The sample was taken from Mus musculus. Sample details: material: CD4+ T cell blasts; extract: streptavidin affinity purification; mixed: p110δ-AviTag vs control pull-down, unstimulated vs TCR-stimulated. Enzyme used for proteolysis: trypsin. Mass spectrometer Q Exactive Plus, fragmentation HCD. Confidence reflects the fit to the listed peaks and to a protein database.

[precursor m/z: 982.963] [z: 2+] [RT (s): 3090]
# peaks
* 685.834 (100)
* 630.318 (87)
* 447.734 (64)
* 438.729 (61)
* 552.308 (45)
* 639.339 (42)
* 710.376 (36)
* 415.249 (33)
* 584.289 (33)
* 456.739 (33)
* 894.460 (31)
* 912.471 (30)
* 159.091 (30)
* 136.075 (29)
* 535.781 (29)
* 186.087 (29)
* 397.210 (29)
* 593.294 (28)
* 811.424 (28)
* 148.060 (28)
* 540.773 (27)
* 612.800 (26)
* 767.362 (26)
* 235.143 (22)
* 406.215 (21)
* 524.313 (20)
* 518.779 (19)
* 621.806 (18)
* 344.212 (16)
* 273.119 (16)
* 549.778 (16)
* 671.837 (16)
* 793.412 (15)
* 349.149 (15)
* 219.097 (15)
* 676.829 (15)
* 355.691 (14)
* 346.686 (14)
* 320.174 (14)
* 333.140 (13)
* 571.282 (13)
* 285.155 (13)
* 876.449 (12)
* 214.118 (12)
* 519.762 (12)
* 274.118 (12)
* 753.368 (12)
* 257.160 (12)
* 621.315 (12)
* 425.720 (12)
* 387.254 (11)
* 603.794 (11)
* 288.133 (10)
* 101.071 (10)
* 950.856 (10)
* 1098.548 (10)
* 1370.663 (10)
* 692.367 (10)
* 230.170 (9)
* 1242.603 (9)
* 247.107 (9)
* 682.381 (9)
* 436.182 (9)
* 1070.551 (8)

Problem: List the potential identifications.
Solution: (tmt)-NAHSATTWSGQYVGGAE
P(correct): 99%

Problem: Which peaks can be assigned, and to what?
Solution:
101.071 immonium Q
136.075 immonium Y
148.060 y1+
159.091 immonium W
186.087 int. GQ
214.118 int. VGG
219.097 y2+
230.170 whole tag
273.119 int. SGQ
274.118 int. WS
285.155 int. VGGA
288.133 int. TW
333.140 y4+
344.212 b1+
349.149 int. GQY
387.254 a2+
415.249 b2+
436.182 int. SGQY
524.313 a3+
540.773 b8-H2O++
549.778 b8++
552.308 b3+
584.289 b9-H2O++
593.294 b9++
612.800 b10-H2O++
621.806 b10++
639.339 b4+
676.829 b11-H2O++
682.381 a5+
685.834 b11++
692.367 b5-H2O+
710.376 b5+
767.362 b12++
793.412 b6-H2O+
811.424 b6+
894.460 b7-H2O+
912.471 b7+
1070.551 a8+
1098.548 b8+
1242.603 b10+
1370.663 b11+

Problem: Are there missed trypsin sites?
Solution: No missed cleavages.

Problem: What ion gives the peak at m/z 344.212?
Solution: m/z 344.212 is labelled b1+, which refers to the first residue (N), charge 1+.